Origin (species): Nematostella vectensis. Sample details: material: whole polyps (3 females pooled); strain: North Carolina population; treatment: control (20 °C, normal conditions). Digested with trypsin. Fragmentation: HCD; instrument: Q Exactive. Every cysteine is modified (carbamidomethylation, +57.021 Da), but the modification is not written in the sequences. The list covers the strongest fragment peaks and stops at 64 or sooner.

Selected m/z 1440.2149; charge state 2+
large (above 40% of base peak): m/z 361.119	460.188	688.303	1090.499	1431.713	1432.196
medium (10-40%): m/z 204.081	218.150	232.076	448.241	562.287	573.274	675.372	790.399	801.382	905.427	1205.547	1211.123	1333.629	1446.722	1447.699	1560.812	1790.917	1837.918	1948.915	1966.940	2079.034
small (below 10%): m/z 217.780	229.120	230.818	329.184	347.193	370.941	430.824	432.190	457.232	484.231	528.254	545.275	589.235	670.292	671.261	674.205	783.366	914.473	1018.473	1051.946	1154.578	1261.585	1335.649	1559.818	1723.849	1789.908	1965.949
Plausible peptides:
* CAEVLDILENYLLKDGQDDINTEAK | 99%
Modifications: only the fixed ones
Precursor mass error: +8.6 ppm
Matched intensity: 79%
Protein: 14-3-3 domain-containing protein (NEMVEDRAFT_v1g165473, A7S252)
Neutral mass: 2878.415 Da
Annotation:
218.150: y2 +AK
347.193: y3 +E
448.241: y4 +T
562.287: y5 +N
675.372: y6 +I
790.399: y7 +D
905.427: y8 +D
1090.499: y10 +GQ
1205.547: y11 +D
1333.629: y12 +K
1446.722: y13 +L
1559.818: y14 +L
1965.949: y17 +ENY
2079.034: y18 +L
232.076: b2 +CA
361.119: b3 +E
460.188: b4 +V
573.274: b5 +L
688.303: b6 +D
801.382: b7 +I
914.473: b8 +L
1789.908: b15
329.184: y3-H2O
1948.915: y17-NH3
670.292: b6-H2O
783.366: b7-H2O
204.081: a2
432.190: a4
545.275: a5
1431.713: p-NH3^2+
229.120: internal EV
457.232: internal EVLD
1560.812: y14 iso1
1790.917: b15 iso1
1966.940: y17 iso1